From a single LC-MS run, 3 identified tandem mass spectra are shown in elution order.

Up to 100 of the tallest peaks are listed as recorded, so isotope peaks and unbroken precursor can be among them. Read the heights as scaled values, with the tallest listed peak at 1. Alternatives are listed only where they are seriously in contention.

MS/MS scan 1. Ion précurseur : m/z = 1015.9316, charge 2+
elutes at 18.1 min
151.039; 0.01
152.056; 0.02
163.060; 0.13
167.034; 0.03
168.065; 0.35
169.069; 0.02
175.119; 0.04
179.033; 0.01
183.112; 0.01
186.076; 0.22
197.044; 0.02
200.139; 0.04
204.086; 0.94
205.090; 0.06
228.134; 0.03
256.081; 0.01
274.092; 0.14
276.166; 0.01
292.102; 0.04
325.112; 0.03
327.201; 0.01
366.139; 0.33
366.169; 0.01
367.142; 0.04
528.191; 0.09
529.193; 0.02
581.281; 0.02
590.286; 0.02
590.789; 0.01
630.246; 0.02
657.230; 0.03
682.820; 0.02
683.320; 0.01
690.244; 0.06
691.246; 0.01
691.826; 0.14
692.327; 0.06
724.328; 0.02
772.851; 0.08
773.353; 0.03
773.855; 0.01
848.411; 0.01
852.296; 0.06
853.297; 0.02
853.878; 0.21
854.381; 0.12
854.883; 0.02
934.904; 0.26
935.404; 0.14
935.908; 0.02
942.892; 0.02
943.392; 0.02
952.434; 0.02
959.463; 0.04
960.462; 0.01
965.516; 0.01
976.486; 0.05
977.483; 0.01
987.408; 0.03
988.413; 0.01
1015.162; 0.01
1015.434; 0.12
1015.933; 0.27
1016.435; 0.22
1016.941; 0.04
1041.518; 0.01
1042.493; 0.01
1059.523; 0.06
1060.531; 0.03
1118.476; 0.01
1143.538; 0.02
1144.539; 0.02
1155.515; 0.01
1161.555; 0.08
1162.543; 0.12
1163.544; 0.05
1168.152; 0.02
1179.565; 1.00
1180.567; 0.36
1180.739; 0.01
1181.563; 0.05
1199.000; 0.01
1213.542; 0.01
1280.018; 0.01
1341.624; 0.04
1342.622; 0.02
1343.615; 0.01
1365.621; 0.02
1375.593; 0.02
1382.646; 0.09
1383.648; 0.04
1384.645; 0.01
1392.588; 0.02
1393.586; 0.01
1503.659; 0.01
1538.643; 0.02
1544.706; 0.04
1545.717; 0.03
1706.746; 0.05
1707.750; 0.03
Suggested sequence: QVVENMTR plus an N-glycan near 1054 Da; its composition is open (confidence 90%)
Peak assignments:
* 1179.565 = Y1
* 204.086 = oxonium HexNAc
* 1180.567 = Y1 M+1
* 168.065 = oxonium HexNAc-2H2O
* 366.139 = oxonium HexHexNAc
* 1015.933 = parent 2+
* 934.904 = Y5 2+
* 1016.435 = parent 2+ M+1
* 186.076 = oxonium HexNAc-H2O
* 853.878 = Y4 2+
* 935.404 = Y5 2+ M+1
* 691.826 = Y2 2+
* 854.381 = Y4 2+ M+1
* 1382.646 = Y2
* 528.191 = oxonium Hex2HexNAc
* 772.851 = Y3 2+
* 205.090 = oxonium HexNAc M+1
* 692.327 = Y2 2+ M+1
* 1181.563 = Y1 M+2
* 976.486 = Y0
* 1706.746 = Y4
* 1383.648 = Y2 M+1
* 200.139 = a2
* 175.119 = y1
* 367.142 = oxonium HexHexNAc M+1
* 1544.706 = Y3
* 1016.941 = parent 2+ M+2
* 773.353 = Y3 2+ M+1
* 228.134 = b2
* 1707.750 = Y4 M+1
* 1545.717 = Y3 M+1
* 854.883 = Y4 2+ M+2
* 169.069 = oxonium HexNAc-2H2O M+1
* 935.908 = Y5 2+ M+2
* 590.286 = Y1 2+
* 529.193 = oxonium Hex2HexNAc M+1
* 977.483 = Y0 M+1
* 276.166 = y2
* 590.789 = Y1 2+ M+1
* 327.201 = b3
* 773.855 = Y3 2+ M+2
* 1384.645 = Y2 M+2

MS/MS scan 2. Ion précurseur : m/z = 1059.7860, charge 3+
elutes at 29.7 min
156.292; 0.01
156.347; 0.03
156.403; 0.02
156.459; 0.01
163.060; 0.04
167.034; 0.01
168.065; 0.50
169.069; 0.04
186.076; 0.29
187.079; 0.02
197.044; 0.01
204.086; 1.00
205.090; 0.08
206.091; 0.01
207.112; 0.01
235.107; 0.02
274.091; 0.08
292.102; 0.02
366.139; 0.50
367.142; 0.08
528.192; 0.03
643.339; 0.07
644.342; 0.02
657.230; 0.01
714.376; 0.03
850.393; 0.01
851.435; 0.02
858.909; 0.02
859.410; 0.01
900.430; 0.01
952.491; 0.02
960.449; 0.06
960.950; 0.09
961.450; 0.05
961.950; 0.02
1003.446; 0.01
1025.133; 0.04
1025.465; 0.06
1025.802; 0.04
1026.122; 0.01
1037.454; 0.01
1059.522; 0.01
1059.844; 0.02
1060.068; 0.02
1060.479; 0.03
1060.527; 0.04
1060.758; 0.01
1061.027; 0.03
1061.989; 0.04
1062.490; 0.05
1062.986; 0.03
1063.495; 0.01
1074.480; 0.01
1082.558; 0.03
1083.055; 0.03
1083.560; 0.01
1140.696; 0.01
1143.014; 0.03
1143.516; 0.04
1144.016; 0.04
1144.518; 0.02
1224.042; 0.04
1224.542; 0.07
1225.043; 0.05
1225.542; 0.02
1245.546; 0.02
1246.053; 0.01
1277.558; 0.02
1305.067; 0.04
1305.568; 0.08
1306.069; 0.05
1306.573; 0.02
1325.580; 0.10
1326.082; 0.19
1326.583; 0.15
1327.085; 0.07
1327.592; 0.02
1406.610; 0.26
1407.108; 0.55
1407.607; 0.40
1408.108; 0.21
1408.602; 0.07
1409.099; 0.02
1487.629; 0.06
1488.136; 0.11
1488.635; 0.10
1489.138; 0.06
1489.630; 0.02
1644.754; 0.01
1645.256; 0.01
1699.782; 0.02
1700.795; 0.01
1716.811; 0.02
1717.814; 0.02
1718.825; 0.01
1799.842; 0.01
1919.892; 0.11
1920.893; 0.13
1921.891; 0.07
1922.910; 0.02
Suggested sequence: SFMVNWTHAPGNVEK plus an N-glycan near 1461 Da; its composition is open (confidence 90%)
Peak assignments:
* 204.086 = oxonium HexNAc
* 168.065 = oxonium HexNAc-2H2O
* 366.139 = oxonium HexHexNAc
* 186.076 = oxonium HexNAc-H2O
* 1326.583 = b12-NH3 M+1
* 1920.893 = Y1 M+1
* 1919.892 = Y1
* 1325.580 = b12-NH3
* 960.950 = Y1 2+ M+1
* 205.090 = oxonium HexNAc M+1
* 1305.568 = Y5 2+ M+1
* 367.142 = oxonium HexHexNAc M+1
* 1224.542 = Y4 2+ M+1
* 1921.891 = Y1 M+2
* 643.339 = y6
* 960.449 = Y1 2+
* 1306.069 = Y5 2+ M+2
* 1225.043 = Y4 2+ M+2
* 961.450 = Y1 2+ M+2
* 1062.490 = Y2 2+ M+1
* 169.069 = oxonium HexNAc-2H2O M+1
* 1144.016 = Y3 2+ M+2
* 1305.067 = Y5 2+
* 1143.516 = Y3 2+ M+1
* 1224.042 = Y4 2+
* 1061.989 = Y2 2+
* 528.192 = oxonium Hex2HexNAc
* 1143.014 = Y3 2+
* 714.376 = y7
* 1062.986 = Y2 2+ M+2
* 1717.814 = Y0 M+1
* 1225.542 = Y4 2+ M+3
* 858.909 = Y0 2+
* 235.107 = b2
* 644.342 = y6 M+1
* 1327.592 = b12-NH3 M+2
* 1716.811 = Y0
* 1306.573 = Y5 2+ M+3
* 1922.910 = Y1 M+3
* 851.435 = y8
* 187.079 = oxonium HexNAc-H2O M+1
* 1144.518 = Y3 2+ M+3
* 961.950 = Y1 2+ M+3
* 952.491 = y9
* 1718.825 = Y0 M+2
* 1074.480 = b9
* 859.410 = Y0 2+ M+1
* 207.112 = a2
* 1063.495 = Y2 2+ M+3
* 206.091 = oxonium HexNAc M+2
* 1003.446 = b8

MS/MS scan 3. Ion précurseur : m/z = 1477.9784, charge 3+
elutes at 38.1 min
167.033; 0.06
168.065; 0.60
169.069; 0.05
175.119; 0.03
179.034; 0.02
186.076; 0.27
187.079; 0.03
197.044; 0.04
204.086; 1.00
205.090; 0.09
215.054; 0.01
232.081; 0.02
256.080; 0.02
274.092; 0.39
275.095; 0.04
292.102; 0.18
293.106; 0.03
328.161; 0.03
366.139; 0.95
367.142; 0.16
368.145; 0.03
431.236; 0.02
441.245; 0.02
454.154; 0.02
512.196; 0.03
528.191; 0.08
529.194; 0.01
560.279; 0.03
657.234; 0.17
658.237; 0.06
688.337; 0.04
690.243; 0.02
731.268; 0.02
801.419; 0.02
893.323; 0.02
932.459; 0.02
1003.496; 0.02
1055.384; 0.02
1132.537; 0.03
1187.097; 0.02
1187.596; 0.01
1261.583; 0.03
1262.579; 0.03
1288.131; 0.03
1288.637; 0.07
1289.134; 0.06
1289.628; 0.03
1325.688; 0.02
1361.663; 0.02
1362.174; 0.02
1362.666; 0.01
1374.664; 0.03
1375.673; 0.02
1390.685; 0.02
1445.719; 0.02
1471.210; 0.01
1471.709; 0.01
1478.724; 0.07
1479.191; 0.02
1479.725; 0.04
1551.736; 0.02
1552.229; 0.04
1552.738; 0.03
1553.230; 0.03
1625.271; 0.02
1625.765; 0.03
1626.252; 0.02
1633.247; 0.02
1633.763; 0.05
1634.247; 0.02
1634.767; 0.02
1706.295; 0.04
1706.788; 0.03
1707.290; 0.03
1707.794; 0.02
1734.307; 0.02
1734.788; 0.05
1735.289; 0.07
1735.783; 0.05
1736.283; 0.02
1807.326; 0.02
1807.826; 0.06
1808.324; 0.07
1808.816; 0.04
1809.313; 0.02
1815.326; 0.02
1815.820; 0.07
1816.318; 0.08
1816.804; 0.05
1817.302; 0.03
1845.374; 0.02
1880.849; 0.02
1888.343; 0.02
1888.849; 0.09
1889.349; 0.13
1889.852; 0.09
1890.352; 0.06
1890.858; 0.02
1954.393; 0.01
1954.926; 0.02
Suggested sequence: AQQLLAN[+2059.7349]STALEEAMLQEQQR (confidence 90%)
Explained intensity: 71%; Order not fixed by the main ion series: A1-Q3, L5-A10
Peak assignments:
* 204.086 = oxonium HexNAc
* 366.139 = oxonium HexHexNAc
* 168.065 = oxonium HexNAc-2H2O
* 274.092 = oxonium NeuAc-H2O
* 186.076 = oxonium HexNAc-H2O
* 292.102 = oxonium NeuAc
* 657.234 = oxonium HexHexNAcNeuAc
* 367.142 = oxonium HexHexNAc M+1
* 205.090 = oxonium HexNAc M+1
* 528.191 = oxonium Hex2HexNAc
* 1288.637 = Y1 2+ M+1
* 658.237 = oxonium HexHexNAcNeuAc M+1
* 1289.134 = Y1 2+ M+2
* 169.069 = oxonium HexNAc-2H2O M+1
* 275.095 = oxonium NeuAc-H2O M+1
* 688.337 = y5
* 1552.229 = Y4 2+ M+1
* 1288.131 = Y1 2+
* 293.106 = oxonium NeuAc M+1
* 1261.583 = y10
* 1552.738 = Y4 2+ M+2
* 1374.664 = y11
* 560.279 = y4
* 187.079 = oxonium HexNAc-H2O M+1
* 1289.628 = Y1 2+ M+3
* 328.161 = b3
* 512.196 = oxonium HexHexNAcFuc
* 1553.230 = Y4 2+ M+3
* 368.145 = oxonium HexHexNAc M+2
* 175.119 = y1
* 1132.537 = y9
* 1262.579 = y10 M+1
* 1003.496 = y8
* 932.459 = y7
* 801.419 = y6
* 1375.673 = y11 M+1
* 441.245 = b4
* 1551.736 = Y4 2+
* 431.236 = y3
* 529.194 = oxonium Hex2HexNAc M+1

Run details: Tissue samples come in paired C and N pieces from nine donors (G2–G10), possibly cancer and adjacent normal tissue. Plasma and RB samples were processed in triplicate with additional pretreatment variants (SMSC, RPR). Proteins were proteolysed with trypsin. Fragmentation: HCD.